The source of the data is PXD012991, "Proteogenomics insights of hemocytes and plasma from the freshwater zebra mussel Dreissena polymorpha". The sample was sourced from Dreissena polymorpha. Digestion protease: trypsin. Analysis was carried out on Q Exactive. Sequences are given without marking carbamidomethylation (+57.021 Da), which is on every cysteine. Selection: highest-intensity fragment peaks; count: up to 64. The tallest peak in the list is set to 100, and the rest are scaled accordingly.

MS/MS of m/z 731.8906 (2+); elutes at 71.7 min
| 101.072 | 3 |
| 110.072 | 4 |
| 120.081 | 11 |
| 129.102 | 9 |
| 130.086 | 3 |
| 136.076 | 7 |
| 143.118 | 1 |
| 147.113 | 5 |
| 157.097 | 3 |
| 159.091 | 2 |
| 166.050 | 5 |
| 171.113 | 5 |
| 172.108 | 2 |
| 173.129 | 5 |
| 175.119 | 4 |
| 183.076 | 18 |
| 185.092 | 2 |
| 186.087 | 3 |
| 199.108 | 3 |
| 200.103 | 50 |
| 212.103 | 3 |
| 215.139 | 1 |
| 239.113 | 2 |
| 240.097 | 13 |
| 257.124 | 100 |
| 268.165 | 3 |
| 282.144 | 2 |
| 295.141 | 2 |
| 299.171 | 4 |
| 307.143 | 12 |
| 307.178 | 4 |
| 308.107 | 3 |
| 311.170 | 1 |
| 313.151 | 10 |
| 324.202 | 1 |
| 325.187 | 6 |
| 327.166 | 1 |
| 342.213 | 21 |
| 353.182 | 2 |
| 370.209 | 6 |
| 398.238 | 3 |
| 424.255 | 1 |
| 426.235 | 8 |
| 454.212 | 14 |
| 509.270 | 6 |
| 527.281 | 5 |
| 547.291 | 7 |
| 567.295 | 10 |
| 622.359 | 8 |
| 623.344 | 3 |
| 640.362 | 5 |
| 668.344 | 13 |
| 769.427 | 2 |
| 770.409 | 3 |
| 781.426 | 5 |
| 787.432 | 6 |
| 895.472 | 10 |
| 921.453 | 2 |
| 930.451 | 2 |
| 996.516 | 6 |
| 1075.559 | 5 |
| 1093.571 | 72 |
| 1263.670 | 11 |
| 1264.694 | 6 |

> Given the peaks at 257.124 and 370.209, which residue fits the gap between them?
The gap equals 113.085 and corresponds to leucine or isoleucine (L/I), which has a residue mass of 113.084.

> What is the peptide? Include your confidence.
1. AQGLPTNLTLFCK	confident, 99%

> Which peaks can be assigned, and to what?
y1 147.11, y2 307.14, y3 454.21, y4 567.30, y5 668.34, y6 781.43, y7 895.47, y8 996.52, y9 1093.57, y9++ 547.29, y11 1263.67, b2 200.10, b3 257.12, b4 370.21, y1-H2O 129.10, y1-NH3 130.09, y9-H2O 1075.56, y11-H2O++ 623.34, b2-NH3 183.08, b3-H2O 239.11, b3-NH3 240.10, b4-NH3 353.18, a2 172.11, a4 342.21, internal GL-CO 143.12, internal GL 171.11, internal QG 186.09, internal PT 199.11, internal LT 215.14, internal GLP 268.17, internal PTN-H2O 295.14, internal QGL 299.17, internal FC 308.11, internal PTN 313.15, internal LPTN 426.24, internal PTNLT 527.28, internal PTNLTL 640.36, imm(Q) 101.07, imm(F) 120.08